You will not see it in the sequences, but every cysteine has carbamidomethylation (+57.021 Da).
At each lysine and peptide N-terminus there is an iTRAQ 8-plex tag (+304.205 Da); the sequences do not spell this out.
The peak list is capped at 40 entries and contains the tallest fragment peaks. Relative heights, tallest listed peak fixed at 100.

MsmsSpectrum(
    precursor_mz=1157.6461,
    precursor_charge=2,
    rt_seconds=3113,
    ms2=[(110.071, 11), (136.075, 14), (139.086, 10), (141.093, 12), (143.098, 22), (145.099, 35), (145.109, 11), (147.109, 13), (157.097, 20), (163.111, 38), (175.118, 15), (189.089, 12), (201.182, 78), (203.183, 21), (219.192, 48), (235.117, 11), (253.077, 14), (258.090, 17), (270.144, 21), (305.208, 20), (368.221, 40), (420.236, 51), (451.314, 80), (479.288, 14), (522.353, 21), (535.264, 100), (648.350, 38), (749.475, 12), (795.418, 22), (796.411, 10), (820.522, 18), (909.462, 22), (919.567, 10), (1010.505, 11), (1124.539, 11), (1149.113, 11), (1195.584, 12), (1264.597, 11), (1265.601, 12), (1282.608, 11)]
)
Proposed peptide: DDLFNTNASIVANLAK
Assignment confidence: very high
Elemental formula: C88[13C]14H168N26[15N]2O32; Precursor mass error: -0.6 ppm; Bond coverage: 13 of 15; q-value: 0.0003; Species: Penaeus vannamei; Neutral mass: 2313.278 Da; Stretches of unproven order: I10-V11, N13-L14
Annotated peaks: 535.264 (b2); 451.314 (y1); 420.236 (b1); 648.350 (b3); 795.418 (b4); 909.462 (b5); 522.353 (y2); 820.522 (y5); 749.475 (y4); 1265.601 (b9-NH3); 1195.584 (b8); 1282.608 (b9); 1264.597 (b9-H2O); 1149.113 (precursor-NH3(2+)); 1010.505 (b6); 1124.539 (b7)

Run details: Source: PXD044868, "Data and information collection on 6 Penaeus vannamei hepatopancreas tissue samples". Sampled organism(s): Penaeus vannamei. Recorded for this sample: material: hepatopancreas; treatment: white spot syndrome virus infection; time: 12 h post infection. Digestion was done with trypsin. Recorded on Q Exactive HF.